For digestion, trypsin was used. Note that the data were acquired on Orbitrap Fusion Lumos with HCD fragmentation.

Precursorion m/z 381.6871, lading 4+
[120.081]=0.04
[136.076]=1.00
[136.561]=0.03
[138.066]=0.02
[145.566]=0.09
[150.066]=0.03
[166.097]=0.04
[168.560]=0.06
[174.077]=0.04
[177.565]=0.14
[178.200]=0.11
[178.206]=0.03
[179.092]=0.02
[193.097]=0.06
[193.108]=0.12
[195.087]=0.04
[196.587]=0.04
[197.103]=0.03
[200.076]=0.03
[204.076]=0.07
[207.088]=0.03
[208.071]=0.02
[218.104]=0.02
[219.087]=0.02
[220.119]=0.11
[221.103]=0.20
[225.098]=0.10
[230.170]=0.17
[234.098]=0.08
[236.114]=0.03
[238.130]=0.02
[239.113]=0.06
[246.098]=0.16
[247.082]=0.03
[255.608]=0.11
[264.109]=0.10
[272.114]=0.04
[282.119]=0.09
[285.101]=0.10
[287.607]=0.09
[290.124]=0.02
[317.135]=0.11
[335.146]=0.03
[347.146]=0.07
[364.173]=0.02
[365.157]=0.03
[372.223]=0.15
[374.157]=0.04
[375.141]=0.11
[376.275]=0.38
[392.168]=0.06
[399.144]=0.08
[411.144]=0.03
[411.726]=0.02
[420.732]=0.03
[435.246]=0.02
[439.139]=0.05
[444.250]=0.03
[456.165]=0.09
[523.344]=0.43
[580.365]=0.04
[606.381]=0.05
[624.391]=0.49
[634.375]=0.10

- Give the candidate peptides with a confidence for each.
  HM[Oxidation]NGYGSHTFK[TMT6plex]
Est. probability: 0.98
Could also be: none close

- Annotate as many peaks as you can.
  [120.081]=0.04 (imm. F)
[136.076]=1.00 (imm. Y)
[136.561]=0.03 (?)
[138.066]=0.02 (?)
[145.566]=0.09 (?)
[150.066]=0.03 (?)
[166.097]=0.04 (?)
[168.560]=0.06 (?)
[174.077]=0.04 (?)
[177.565]=0.14 (?)
[178.200]=0.11 (?)
[178.206]=0.03 (?)
[179.092]=0.02 (?)
[193.097]=0.06 (?)
[193.108]=0.12 (?)
[195.087]=0.04 (?)
[196.587]=0.04 (?)
[197.103]=0.03 (int. SH-CO)
[200.076]=0.03 (b3^2)
[204.076]=0.07 (?)
[207.088]=0.03 (int. SH-H2O)
[208.071]=0.02 (?)
[218.104]=0.02 (?)
[219.087]=0.02 (?)
[220.119]=0.11 (?)
[221.103]=0.20 (b2-CH4SO)
[225.098]=0.10 (int. SH)
[230.170]=0.17 (whole tag)
[234.098]=0.08 (?)
[236.114]=0.03 (?)
[238.130]=0.02 (?)
[239.113]=0.06 (int. HT)
[246.098]=0.16 (?)
[247.082]=0.03 (?)
[255.608]=0.11 (?)
[264.109]=0.10 (int. GSH-H2O)
[272.114]=0.04 (?)
[282.119]=0.09 (int. GSH)
[285.101]=0.10 (b2)
[287.607]=0.09 (?)
[290.124]=0.02 (?)
[317.135]=0.11 (?)
[335.146]=0.03 (b3-CH4SO)
[347.146]=0.07 (?)
[364.173]=0.02 (?)
[365.157]=0.03 (?)
[372.223]=0.15 (y4-H2O^2)
[374.157]=0.04 (?)
[375.141]=0.11 (?)
[376.275]=0.38 (y1)
[392.168]=0.06 (b4-CH4SO)
[399.144]=0.08 (b3)
[411.144]=0.03 (?)
[411.726]=0.02 (?)
[420.732]=0.03 (?)
[435.246]=0.02 (?)
[439.139]=0.05 (b4-NH3)
[444.250]=0.03 (y6-H2O^2)
[456.165]=0.09 (b4)
[523.344]=0.43 (y2)
[580.365]=0.04 (?)
[606.381]=0.05 (y3-H2O)
[624.391]=0.49 (y3)
[634.375]=0.10 (?)

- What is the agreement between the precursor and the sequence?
  Calculated m/z 381.6870 implies an error of +0.2 ppm.

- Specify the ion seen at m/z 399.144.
  m/z 399.144 is labelled b3, which refers to the first 3 residues (HMN), charge 1+.

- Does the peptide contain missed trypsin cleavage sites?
  No.

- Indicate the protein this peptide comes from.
  Catalase (Cat, P24270), residues 211 to 221 (not unique: other genes encoding it, 1).